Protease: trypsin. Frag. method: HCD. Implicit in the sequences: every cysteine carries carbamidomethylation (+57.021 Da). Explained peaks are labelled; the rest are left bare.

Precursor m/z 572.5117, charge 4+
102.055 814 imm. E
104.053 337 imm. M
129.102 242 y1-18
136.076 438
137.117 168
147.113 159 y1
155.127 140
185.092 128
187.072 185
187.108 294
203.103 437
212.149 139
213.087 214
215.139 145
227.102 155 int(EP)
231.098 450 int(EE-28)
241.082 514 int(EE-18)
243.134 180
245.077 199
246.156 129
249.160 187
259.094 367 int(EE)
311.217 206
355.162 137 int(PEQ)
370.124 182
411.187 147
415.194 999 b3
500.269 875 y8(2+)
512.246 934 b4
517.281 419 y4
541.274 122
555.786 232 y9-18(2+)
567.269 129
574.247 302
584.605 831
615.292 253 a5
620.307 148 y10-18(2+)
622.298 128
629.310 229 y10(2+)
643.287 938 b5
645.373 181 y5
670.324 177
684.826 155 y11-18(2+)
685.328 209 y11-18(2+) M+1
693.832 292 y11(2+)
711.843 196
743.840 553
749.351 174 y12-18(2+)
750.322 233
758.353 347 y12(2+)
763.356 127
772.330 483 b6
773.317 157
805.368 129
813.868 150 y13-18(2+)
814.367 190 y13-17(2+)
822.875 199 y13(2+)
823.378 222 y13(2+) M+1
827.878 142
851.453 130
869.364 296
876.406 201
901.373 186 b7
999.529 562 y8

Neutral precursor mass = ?
With 1.00728 as the proton mass, (m/z − 1.00728) × 4 = 2286.018 Da.

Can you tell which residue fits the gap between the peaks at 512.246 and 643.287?
The gap equals 131.041 and corresponds to methionine (M), which has a residue mass of 131.040.

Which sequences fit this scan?
REEPMEEEEEPEQKPCLK (99%)

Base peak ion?
The annotation at m/z 415.194 is b3, which stands for the first 3 residues (REE), charge 1+.

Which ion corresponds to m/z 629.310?
m/z 629.310 = y10(2+); the last 10 residues (EEPEQKPCLK), charge 2+.

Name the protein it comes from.
RNA-binding protein 25 (RBM25, P49756), residues 597 to 614.